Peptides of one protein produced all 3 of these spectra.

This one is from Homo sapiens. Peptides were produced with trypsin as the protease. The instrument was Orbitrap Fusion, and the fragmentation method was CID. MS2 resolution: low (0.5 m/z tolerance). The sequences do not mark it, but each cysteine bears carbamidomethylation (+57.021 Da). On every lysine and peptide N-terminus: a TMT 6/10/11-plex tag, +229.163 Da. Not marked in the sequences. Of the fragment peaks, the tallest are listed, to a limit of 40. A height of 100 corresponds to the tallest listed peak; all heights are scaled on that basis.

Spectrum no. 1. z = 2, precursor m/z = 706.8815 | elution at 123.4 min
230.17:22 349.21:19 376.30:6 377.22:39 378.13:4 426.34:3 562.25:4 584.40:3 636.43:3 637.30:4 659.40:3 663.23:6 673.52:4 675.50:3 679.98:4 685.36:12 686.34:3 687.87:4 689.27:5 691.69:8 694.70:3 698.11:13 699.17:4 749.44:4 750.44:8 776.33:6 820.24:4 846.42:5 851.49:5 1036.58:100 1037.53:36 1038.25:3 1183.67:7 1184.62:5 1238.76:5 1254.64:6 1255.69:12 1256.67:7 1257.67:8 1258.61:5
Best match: FPYLTGQMAR (prob. 0.99)
Fragment assignments: 562.25 -> y5; 663.23 -> y6; 776.33 -> y7; 637.30 -> b3; 750.44 -> b4; 851.49 -> b5; 1238.76 -> b9; 349.21 -> a1; 377.22 -> y3 or b1; 1036.58 -> y9 or b7; 698.11 -> p-H2O^2

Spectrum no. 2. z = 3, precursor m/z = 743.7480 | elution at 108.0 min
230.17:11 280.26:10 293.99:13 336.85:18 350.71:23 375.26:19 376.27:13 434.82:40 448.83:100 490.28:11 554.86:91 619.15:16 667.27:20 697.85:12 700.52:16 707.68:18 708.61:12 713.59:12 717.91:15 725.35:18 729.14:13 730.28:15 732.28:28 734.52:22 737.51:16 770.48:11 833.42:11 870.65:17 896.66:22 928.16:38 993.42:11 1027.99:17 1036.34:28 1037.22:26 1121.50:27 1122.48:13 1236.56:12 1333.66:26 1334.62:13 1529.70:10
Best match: KIPVPDQCTIEDTVR (prob. 0.99)
Fragment assignments: 375.26 -> y3; 490.28 -> y4; 732.28 -> y6; 833.42 -> y7; 993.42 -> y8; 1121.50 -> y9; 1236.56 -> y10; 1333.66 -> y11; 667.27 -> y11^2; 1529.70 -> y13; 700.52 -> b2; 350.71 -> b2^2; 896.66 -> b4; 448.83 -> b4^2; 554.86 -> b6^2; 870.65 -> b11^2; 928.16 -> b12^2; 1027.99 -> b14^2; 1122.48 -> y9 M+1; 1334.62 -> y11 M+1

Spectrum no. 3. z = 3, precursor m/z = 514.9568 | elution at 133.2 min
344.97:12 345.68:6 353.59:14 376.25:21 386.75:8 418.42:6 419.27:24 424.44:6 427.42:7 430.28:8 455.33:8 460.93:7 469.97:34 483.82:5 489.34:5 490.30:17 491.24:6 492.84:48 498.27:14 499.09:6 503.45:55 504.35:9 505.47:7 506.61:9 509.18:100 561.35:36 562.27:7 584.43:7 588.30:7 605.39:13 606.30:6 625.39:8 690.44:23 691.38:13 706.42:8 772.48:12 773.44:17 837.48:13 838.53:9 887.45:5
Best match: AFEIFTDNK (prob. 0.99)
Fragment assignments: 376.25 -> y1; 490.30 -> y2; 605.39 -> y3; 706.42 -> y4; 353.59 -> y4^2; 427.42 -> y5^2; 483.82 -> y6^2; 690.44 -> b4; 345.68 -> b4^2; 837.48 -> b5; 419.27 -> b5^2; 469.97 -> b6^2; 584.43 -> b8^2; 588.30 -> y3-NH3; 430.28 -> b2-H2O; 460.93 -> b6-H2O^2; 509.18 -> p-H2O^3; 491.24 -> y2 M+1; 606.30 -> y3 M+1; 691.38 -> b4 M+1; 838.53 -> b5 M+1

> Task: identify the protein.
Ventricular zone-expressed PH domain-containing protein homolog 1 (VEPH1, Q14D04).

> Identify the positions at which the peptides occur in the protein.
FPYLTGQMAR (283-292), KIPVPDQCTIEDTVR (568-582), AFEIFTDNK (787-795).

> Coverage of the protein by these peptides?
The protein has 833 residues and they cover 34 of them (4%).